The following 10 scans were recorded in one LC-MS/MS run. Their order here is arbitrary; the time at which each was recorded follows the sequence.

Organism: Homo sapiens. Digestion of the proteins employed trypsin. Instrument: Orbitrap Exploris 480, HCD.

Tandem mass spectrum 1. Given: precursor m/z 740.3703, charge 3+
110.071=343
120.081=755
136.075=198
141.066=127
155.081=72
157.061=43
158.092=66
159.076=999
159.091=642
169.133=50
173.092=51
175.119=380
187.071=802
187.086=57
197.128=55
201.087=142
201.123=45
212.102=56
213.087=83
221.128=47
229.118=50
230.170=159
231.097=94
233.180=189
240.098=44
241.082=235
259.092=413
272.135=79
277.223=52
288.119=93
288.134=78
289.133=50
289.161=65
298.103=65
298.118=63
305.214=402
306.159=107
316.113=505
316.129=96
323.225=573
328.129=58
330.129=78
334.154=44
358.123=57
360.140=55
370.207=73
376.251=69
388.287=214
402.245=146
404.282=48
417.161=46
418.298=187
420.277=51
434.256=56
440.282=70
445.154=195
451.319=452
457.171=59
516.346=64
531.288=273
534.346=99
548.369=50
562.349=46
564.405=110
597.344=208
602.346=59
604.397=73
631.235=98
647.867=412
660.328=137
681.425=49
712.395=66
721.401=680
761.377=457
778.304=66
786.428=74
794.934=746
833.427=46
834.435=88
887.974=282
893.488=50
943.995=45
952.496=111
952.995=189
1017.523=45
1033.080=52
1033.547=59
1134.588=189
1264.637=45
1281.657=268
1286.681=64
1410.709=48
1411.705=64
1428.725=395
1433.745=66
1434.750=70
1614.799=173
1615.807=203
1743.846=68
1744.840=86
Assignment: DAEEWFFTK(tmtpro)TEELNR
Assignment confidence: 99%
Competing matches: none
Fragment assignments: 120.081 immonium F; 158.092 y1-NH3; 159.076 a2; 159.091 immonium W; 173.092 internal AE-CO; 175.119 y1; 187.071 b2; 201.087 internal AE; 213.087 internal TE-H2O; 231.097 internal TE; 241.082 internal EE-H2O; 259.092 internal EE; 272.135 y2-NH3; 288.119 a3; 288.134 internal EW-CO; 289.161 y2; 298.103 b3-H2O; 298.118 internal EW-H2O; 305.214 whole tag; 306.159 internal WF-CO; 316.113 b3; 316.129 internal EW; 330.129 internal AEE; 334.154 internal WF; 360.140 internal TEE; 402.245 y3; 417.161 a4; 445.154 b4; 531.288 y4; 597.344 y7++; 631.235 b5; 647.867 y8++; 660.328 y5; 681.425 internal FTK(tmtpro); 712.395 y9-H2O++; 721.401 y9++; 761.377 y6; 778.304 b6; 786.428 y10-NH3++; 794.934 y10++; 887.974 y11++; 952.496 y12++; 952.995 y12++ iso1
Retention time: 90.6 min

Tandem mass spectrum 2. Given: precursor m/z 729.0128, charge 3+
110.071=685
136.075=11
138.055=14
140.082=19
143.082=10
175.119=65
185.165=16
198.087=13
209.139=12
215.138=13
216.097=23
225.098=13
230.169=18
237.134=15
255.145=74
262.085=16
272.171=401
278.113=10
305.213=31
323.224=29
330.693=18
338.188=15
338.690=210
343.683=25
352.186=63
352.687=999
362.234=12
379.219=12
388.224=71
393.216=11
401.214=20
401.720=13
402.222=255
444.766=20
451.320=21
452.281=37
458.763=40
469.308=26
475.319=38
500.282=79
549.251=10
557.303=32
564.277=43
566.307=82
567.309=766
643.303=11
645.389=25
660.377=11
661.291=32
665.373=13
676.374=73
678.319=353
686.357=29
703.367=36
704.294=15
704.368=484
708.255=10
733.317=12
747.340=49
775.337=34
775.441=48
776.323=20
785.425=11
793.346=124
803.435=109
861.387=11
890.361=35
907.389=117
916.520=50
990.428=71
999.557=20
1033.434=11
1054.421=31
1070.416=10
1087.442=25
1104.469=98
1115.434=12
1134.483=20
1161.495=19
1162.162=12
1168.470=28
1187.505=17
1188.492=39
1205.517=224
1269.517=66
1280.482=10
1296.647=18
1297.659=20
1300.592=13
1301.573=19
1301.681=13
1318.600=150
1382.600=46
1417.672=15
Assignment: (tmtpro)-FDHVITNM(ox)NN(deam)NYEPR
Assignment confidence: 99%
Competing matches: none
Fragment assignments: 110.071 immonium H; 136.075 immonium Y; 175.119 y1; 198.087 internal TN-H2O; 209.139 internal HV-CO; 215.138 internal IT; 216.097 internal TN; 237.134 internal HV; 255.145 y2-NH3; 262.085 internal NM(ox); 272.171 y2; 278.113 internal NY; 305.213 whole tag; 343.683 b3-H2O++; 352.687 b3++; 393.216 b4-H2O++; 401.214 y3; 402.222 b4++; 452.281 b1; 458.763 b5++; 500.282 b6-H2O++; 557.303 b7-H2O++; 564.277 y4; 566.307 b7++; 567.309 b2; 661.291 y5-NH3; 676.374 a3; 678.319 y5; 686.357 b3-H2O; 704.368 b3; 775.337 y6-H2O; 775.441 a4; 776.323 y6-NH3; 785.425 b4-H2O; 793.346 y6; 803.435 b4; 890.361 y7-NH3; 907.389 y7; 916.520 b5; 990.428 y8-CH4SO; 999.557 b6-H2O; 1054.421 y8; 1104.469 y9-CH4SO; 1168.470 y9; 1205.517 y10-CH4SO; 1269.517 y10; 1318.600 y11-CH4SO; 1382.600 y11; 1417.672 y12-CH4SO
Retention time: 57.7 min

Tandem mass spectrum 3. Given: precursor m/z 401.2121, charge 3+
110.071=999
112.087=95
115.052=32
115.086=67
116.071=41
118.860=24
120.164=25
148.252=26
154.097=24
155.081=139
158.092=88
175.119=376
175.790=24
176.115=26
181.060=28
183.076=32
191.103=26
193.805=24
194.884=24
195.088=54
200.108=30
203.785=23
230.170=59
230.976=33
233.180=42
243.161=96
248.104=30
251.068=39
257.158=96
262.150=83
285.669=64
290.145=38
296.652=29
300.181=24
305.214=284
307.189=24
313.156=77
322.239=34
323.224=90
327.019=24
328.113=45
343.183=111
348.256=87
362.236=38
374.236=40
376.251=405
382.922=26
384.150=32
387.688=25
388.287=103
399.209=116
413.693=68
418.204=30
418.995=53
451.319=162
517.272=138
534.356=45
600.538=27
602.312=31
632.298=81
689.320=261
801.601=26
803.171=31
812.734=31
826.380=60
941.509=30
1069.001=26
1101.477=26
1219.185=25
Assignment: (tmtpro)-AHGN(deam)VQDR
Assignment confidence: 99%
Competing matches: none
Fragment assignments: 110.071 immonium H; 112.087 immonium R-NH3; 158.092 y1-NH3; 175.119 y1; 195.088 internal HG; 257.158 b2++; 285.669 b3++; 290.145 y2; 305.214 whole tag; 343.183 b4++; 348.256 a1; 376.251 b1; 413.693 y7++; 418.204 y3; 517.272 y4; 632.298 y5; 689.320 y6; 826.380 y7
Retention time: 17.3 min

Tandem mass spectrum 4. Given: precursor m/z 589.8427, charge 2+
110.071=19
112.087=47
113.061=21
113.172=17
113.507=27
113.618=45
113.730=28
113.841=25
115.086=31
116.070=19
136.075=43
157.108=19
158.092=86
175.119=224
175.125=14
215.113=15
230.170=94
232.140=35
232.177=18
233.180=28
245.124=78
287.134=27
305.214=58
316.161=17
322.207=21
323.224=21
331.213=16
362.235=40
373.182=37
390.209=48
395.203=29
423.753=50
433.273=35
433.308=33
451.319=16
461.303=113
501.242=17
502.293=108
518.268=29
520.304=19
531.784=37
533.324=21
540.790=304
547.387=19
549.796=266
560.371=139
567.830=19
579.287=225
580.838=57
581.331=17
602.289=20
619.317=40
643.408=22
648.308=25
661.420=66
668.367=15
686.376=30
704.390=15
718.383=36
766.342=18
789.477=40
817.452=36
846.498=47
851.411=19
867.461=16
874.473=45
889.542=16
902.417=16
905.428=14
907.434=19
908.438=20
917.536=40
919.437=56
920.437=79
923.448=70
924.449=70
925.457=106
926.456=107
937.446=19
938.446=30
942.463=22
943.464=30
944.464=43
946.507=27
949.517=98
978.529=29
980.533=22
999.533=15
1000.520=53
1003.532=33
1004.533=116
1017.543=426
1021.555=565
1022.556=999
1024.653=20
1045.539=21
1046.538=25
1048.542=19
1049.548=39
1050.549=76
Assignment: (tmtpro)-GVVTQGASR
Assignment confidence: 99%
Competing matches: none
Fragment assignments: 112.087 immonium R-NH3; 157.108 y1-H2O; 158.092 y1-NH3; 175.119 y1; 245.124 y2-NH3; 305.214 whole tag; 316.161 y3-NH3; 362.235 b1; 373.182 y4-NH3; 390.209 y4; 433.308 a2; 461.303 b2; 501.242 y5-NH3; 518.268 y5; 560.371 b3; 580.838 parent-H2O++; 581.331 parent-NH3++; 602.289 y6-NH3; 619.317 y6; 643.408 b4-H2O; 661.420 b4; 718.383 y7; 789.477 b5; 817.452 y8; 846.498 b6; 889.542 a7; 917.536 b7
Retention time: 27.6 min

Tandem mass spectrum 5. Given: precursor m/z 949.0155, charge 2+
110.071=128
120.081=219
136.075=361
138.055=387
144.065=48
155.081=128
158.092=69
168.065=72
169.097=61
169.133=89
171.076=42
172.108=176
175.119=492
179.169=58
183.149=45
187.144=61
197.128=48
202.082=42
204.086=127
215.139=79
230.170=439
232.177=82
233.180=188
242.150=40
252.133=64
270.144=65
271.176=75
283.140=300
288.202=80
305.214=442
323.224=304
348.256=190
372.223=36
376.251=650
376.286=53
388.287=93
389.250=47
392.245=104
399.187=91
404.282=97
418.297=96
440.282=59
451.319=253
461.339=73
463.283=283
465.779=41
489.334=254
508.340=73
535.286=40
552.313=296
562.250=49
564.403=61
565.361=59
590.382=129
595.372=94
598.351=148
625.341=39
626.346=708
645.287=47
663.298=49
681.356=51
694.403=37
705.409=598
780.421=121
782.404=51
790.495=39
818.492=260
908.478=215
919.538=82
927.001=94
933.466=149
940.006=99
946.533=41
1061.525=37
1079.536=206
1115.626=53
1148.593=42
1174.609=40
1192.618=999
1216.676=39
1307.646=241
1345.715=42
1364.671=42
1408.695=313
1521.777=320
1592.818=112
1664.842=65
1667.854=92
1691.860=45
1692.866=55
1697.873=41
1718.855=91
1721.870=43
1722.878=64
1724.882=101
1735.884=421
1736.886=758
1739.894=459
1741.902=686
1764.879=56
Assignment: (tmtpro)-ALTDLEPATEYTLR
Assignment confidence: 99%
Competing matches: none
Fragment assignments: 136.075 immonium Y; 158.092 y1-NH3; 175.119 y1; 252.133 internal PAT-H2O; 270.144 internal PAT; 271.176 y2-NH3; 288.202 y2; 305.214 whole tag; 348.256 a1; 372.223 y3-NH3; 376.251 b1; 389.250 y3; 399.187 internal EPAT; 461.339 a2; 489.334 b2; 535.286 y4-NH3; 552.313 y4; 562.250 internal PATEY; 590.382 b3; 663.298 internal PATEYT; 681.356 y5; 705.409 b4; 782.404 y6; 790.495 a5; 818.492 b5; 933.466 y8-NH3; 940.006 parent-H2O++; 1061.525 y9-H2O; 1079.536 y9; 1115.626 b8; 1174.609 y10-H2O; 1192.618 y10; 1216.676 b9; 1307.646 y11; 1345.715 b10; 1408.695 y12; 1521.777 y13
Retention time: 87.7 min

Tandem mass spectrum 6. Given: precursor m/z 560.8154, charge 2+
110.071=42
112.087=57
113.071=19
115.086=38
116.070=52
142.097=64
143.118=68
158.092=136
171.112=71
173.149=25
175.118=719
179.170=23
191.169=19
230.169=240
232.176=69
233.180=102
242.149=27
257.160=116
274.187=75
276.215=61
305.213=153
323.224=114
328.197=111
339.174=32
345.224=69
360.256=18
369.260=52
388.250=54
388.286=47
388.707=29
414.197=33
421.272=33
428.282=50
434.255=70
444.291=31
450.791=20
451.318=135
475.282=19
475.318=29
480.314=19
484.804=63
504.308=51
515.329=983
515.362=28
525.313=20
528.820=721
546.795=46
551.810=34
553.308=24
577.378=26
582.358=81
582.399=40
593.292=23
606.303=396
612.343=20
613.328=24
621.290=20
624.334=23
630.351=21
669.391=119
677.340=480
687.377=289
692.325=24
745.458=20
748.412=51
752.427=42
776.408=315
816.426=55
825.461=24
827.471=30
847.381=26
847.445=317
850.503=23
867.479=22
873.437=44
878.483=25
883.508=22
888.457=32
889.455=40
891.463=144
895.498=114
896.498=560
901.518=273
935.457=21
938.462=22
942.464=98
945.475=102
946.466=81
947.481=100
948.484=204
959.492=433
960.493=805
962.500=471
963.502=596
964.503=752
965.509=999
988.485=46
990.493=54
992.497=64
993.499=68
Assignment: (tmtpro)-EGN(deam)AVAVR
Assignment confidence: 99%
Competing matches: none
Fragment assignments: 112.087 immonium R-NH3; 158.092 y1-NH3; 175.118 y1; 242.149 internal AVA; 257.160 y2-NH3; 274.187 y2; 305.213 whole tag; 328.197 y3-NH3; 345.224 y3; 434.255 b1; 444.291 y4; 515.329 y5; 551.810 parent-H2O++; 606.303 b3; 613.328 y6-NH3; 630.351 y6; 677.340 b4; 687.377 y7; 748.412 a5; 776.408 b5; 847.445 b6
Retention time: 31.7 min

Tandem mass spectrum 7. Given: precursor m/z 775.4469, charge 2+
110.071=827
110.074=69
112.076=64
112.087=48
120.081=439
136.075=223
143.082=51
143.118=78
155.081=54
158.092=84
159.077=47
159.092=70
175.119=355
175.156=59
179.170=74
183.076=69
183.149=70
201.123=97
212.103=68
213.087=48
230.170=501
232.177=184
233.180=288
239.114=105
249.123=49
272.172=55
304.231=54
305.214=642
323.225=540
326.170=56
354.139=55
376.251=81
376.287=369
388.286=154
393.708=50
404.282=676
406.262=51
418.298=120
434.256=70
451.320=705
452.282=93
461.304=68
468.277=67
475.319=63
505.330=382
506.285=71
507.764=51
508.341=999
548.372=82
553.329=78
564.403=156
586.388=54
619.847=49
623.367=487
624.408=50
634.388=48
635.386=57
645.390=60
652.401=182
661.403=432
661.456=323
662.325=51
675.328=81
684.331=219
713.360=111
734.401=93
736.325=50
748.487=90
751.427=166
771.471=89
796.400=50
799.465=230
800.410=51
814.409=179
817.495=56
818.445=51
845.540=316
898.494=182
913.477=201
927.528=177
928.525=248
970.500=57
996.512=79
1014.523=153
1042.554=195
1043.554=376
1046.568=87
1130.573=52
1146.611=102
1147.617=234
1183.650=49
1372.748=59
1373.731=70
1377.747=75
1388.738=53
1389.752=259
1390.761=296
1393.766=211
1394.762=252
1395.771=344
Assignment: (tmtpro)-VTFFQN(deam)GK(tmtpro)
Assignment confidence: 99%
Competing matches: none
Fragment assignments: 120.081 immonium F; 305.214 whole tag; 376.287 a1; 404.282 b1; 451.320 y1; 505.330 b2; 508.341 y2; 623.367 y3; 624.408 a3; 634.388 b3-H2O; 652.401 b3; 734.401 y4-NH3; 751.427 y4; 771.471 a4; 799.465 b4; 898.494 y5; 927.528 b5; 1042.554 b6; 1146.611 y7
Retention time: 79.7 min

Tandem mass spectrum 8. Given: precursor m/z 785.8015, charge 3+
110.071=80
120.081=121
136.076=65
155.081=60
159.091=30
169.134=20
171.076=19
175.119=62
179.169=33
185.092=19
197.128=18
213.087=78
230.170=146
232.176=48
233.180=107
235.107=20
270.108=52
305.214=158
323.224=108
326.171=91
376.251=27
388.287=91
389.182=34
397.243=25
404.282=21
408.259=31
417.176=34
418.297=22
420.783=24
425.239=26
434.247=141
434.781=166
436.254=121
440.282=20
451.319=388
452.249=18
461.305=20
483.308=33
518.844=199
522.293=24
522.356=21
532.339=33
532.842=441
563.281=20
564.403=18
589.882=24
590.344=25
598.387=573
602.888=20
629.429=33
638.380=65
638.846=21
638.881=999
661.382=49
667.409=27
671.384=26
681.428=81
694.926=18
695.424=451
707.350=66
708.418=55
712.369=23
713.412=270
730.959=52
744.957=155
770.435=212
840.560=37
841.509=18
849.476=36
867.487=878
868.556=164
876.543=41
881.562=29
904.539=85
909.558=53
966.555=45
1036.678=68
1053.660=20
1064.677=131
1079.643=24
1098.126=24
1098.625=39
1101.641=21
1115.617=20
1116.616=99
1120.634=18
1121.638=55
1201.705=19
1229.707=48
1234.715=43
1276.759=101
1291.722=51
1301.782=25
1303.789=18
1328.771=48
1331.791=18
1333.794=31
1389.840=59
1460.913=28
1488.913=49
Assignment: (tmtpro)-MK(tmtpro)PVPDLVPGN(deam)FK(tmtpro)
Assignment confidence: 99%
Competing matches: none
Fragment assignments: 120.081 immonium F; 155.081 internal PG; 169.134 internal PV-CO; 185.092 internal PD-CO; 197.128 internal PV; 213.087 internal PD; 270.108 internal PGN(deam); 305.214 whole tag; 326.171 internal PDL; 408.259 a1; 417.176 internal PGN(deam)F; 425.239 internal VPDL; 434.247 y5++; 434.781 b2++; 436.254 b1; 451.319 y1; 483.308 b3++; 522.293 internal PVPDL; 532.842 b4++; 598.387 y2; 629.429 internal K(tmtpro)PV; 638.881 b6++; 695.424 b7++; 713.412 y3; 744.957 b8++; 770.435 y4; 840.560 a2; 867.487 y5; 868.556 b2; 966.555 y6; 1036.678 a4; 1064.677 b4; 1079.643 y7; 1276.759 b6; 1291.722 y9; 1389.840 b7; 1460.913 a8; 1488.913 b8
Retention time: 89.0 min

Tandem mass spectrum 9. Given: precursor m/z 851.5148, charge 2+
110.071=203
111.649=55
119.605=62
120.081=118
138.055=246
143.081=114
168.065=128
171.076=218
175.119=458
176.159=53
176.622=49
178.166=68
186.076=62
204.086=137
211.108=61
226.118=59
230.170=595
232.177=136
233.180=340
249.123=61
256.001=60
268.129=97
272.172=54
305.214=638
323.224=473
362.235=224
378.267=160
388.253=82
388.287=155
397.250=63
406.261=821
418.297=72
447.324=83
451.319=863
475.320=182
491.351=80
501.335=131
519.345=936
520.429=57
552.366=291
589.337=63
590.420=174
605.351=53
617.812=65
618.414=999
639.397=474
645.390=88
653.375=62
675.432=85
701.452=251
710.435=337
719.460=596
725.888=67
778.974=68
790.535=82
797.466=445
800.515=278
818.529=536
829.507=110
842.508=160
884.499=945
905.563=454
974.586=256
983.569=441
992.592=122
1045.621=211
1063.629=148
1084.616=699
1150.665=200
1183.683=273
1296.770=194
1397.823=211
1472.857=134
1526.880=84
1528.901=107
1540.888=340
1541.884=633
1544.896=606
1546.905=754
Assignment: (tmtpro)-TLVTVSSASTK(tmtpro)
Assignment confidence: 99%
Competing matches: none
Fragment assignments: 305.214 whole tag; 378.267 a1; 406.261 b1; 451.319 y1; 491.351 a2; 501.335 b2-H2O; 519.345 b2; 552.366 y2; 590.420 a3; 618.414 b3; 639.397 y3; 701.452 b4-H2O; 710.435 y4; 719.460 b4; 790.535 a5; 797.466 y5; 800.515 b5-H2O; 818.529 b5; 842.508 parent-H2O++; 884.499 y6; 905.563 b6; 974.586 b7-H2O; 983.569 y7; 992.592 b7; 1045.621 b8-H2O; 1063.629 b8; 1084.616 y8; 1150.665 b9; 1183.683 y9; 1296.770 y10
Retention time: 63.6 min

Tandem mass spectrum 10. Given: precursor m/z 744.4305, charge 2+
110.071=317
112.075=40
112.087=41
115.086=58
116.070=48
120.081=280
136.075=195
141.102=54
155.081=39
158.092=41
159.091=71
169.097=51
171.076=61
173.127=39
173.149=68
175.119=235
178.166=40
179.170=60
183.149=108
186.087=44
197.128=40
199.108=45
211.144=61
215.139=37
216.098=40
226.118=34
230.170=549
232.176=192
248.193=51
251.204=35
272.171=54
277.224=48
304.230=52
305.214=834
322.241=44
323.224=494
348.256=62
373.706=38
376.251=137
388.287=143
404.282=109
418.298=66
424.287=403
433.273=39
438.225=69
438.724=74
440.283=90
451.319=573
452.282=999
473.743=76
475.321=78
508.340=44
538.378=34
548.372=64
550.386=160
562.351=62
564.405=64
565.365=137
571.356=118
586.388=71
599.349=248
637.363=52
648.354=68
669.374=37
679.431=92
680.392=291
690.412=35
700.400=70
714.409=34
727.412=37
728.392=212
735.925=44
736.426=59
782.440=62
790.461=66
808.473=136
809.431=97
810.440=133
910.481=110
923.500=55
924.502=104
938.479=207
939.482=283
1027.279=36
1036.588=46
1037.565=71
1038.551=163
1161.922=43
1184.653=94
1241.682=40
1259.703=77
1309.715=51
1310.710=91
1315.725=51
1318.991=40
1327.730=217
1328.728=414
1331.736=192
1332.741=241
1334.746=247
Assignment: (tmtpro)-FLDEEVK(tmtpro)
Assignment confidence: 99%
Competing matches: none
Fragment assignments: 120.081 immonium F; 305.214 whole tag; 424.287 a1; 451.319 y1; 452.282 b1; 550.386 y2; 565.365 b2; 679.431 y3; 680.392 b3; 735.925 parent-NH3++; 736.426 parent-NH3++ iso1; 790.461 y4-H2O; 808.473 y4; 809.431 b4; 910.481 a5; 923.500 y5; 938.479 b5; 1036.588 y6
Retention time: 75.8 min